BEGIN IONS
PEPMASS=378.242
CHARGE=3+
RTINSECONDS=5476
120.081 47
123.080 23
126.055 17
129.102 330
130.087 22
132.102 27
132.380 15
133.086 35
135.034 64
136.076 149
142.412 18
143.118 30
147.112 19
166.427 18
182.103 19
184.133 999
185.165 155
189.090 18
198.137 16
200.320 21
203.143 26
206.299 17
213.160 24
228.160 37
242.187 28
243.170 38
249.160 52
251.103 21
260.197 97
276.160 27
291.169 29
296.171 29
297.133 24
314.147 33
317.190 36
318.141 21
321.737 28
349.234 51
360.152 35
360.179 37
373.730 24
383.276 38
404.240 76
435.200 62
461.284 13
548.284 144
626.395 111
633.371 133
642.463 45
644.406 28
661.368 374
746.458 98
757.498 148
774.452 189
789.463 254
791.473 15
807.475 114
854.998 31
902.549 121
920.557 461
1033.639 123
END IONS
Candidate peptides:
  VLLKEYRVI	99%
Calculated mass: 1131.7016 Da
Share of listed intensity explained: 40%
Backbone bonds with an ion: 6 of 8
Organism: Homo sapiens
Residues the ladder does not order: K4-Y6
Interpreted peaks: 132.102 y1 | 807.475 y6 | 404.240 y6++ | 920.557 y7 | 1033.639 y8 | 213.160 b2 | 746.458 b6 | 373.730 b6++ | 902.549 b7 | 661.368 y5-H2O | 789.463 y6-H2O | 185.165 a2 | 548.284 internal EYRV | 136.076 immonium Y

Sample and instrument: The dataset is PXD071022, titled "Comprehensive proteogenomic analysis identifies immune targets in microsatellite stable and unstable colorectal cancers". The sample comes from Homo sapiens. Conditions of this sample: material: primary tumor tissue (colon); clinical group: colorectal adenocarcinoma; extract: HLA class I peptides (W6/32 immunoprecipitation). Digestion enzyme: none used. Note that the instrument was Orbitrap Ascend.